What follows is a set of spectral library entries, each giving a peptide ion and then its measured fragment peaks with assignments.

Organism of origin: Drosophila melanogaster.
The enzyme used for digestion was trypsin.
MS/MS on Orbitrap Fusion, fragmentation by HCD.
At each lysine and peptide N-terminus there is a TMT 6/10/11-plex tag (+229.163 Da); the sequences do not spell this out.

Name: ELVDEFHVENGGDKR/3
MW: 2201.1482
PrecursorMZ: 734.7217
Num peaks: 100
120.081 130 immonium F
156.123 58
173.149 67
175.119 179 y_1
176.159 81
186.153 58
188.159 67
221.095 102
230.170 999 cleaved tag
247.196 528
248.180 87
250.105 161
266.691 548 y_2(2+)
273.212 90
316.217 122
328.653 103
331.217 153 a_1
341.661 66
344.212 496
359.212 372 b_1
361.239 148
376.275 207
377.261 83
377.652 78
386.167 68
406.163 145
414.176 61 internal EFH
414.678 94
419.680 76
428.188 85
438.247 115 y_6(2+)
441.696 116
444.276 249
444.300 72 a_2
472.270 695
472.295 287 b_2
472.343 67
477.200 64
477.322 70
477.703 106
489.717 80
491.208 100
497.205 369
498.723 72
499.224 92
515.349 123 y_2-17
525.200 127
526.229 63
532.375 479 y_2
533.743 71
534.743 120
543.749 96
550.283 133 b_7(2+)
557.360 121
571.363 147 b_3
582.221 161
585.354 319
602.381 209
620.831 67 y_9(2+)
621.333 98 y_9(2+) isotope
671.427 125
686.391 606 b_4
694.366 72 y_10(2+)
694.867 87 y_10(2+) isotope
700.381 739
729.050 79 prec-17(3+)
758.887 120 y_11(2+)
759.388 168 y_11(2+) isotope
761.444 69 y_5
787.438 113 a_5
801.429 226
815.432 645 b_5
816.501 270
816.903 58
844.471 63
854.456 63
858.462 116 y_6-17
872.466 288
875.488 135 y_6
922.978 82
934.506 169 a_6
943.503 161
944.501 175
962.501 589 b_6
987.503 113 y_7-17
1004.530 261 y_7
1014.506 89
1023.016 102
1023.518 209
1024.019 310
1057.581 77
1074.597 955
1086.577 58 y_8-17
1099.561 90 b_7
1103.598 195 y_8
1240.659 75 y_9
1241.659 75 y_9 isotope
1311.722 83
1314.728 73
1671.783 70
Match confidence: 99%

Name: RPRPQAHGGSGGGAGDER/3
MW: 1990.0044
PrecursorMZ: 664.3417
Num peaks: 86
158.092 32 y_1-17
175.118 214 y_1
230.169 31 cleaved tag
269.123 32
286.150 35 y_2-18
287.134 43 y_2-17
299.204 19
304.160 999 y_2
344.248 87
369.243 18
386.270 77 b_1
424.257 22 b_5-17(2+)
432.770 13 b_5(2+)
445.778 26
454.292 23
459.777 28 b_6-17(2+)
482.260 25
514.307 51
522.820 27
528.305 36 b_7-17(2+)
528.724 27 y_12(2+)
536.818 26 b_7(2+)
556.815 19 b_8-17(2+)
563.287 24
565.329 25 b_8(2+)
585.325 15 b_9-17(2+)
597.401 22
600.307 20
612.634 17
614.844 15
639.423 17 b_3
644.663 13
644.990 28
650.332 62
652.661 22
652.990 67
657.353 21 b_11-17(2+)
658.336 37 prec-18(3+)
658.664 431 prec-17(3+)
661.286 13 y_7
676.798 30 y_15(2+)
685.864 25 b_12-17(2+)
708.890 14
714.374 43 b_13-17(2+)
718.308 24 y_8
722.889 25 b_13(2+)
723.389 41 b_13(2+) isotope
735.894 15
736.397 23
744.408 44
749.893 20 b_14-17(2+)
753.290 20
758.405 23 b_14(2+)
766.869 13
772.919 19
778.403 25 b_15-17(2+)
786.916 56 b_15(2+)
787.416 62 b_15(2+) isotope
795.429 74
799.927 27
803.375 109 y_17(2+)
805.340 15 y_9
808.437 105
814.910 14
823.420 58
827.404 25
830.481 16
835.423 36 b_16-18(2+)
835.917 292 b_16-17(2+)
844.430 692 b_16(2+)
847.507 16 b_5-17
862.362 39 y_10
890.547 30
900.931 25
908.431 22
908.932 45
917.449 16
917.955 46
918.543 28 b_6-17
919.384 132 y_11
1049.434 24
1056.441 35 y_12
1302.588 43
1352.587 28 y_15
1514.706 13
1515.702 15
Match confidence: 99%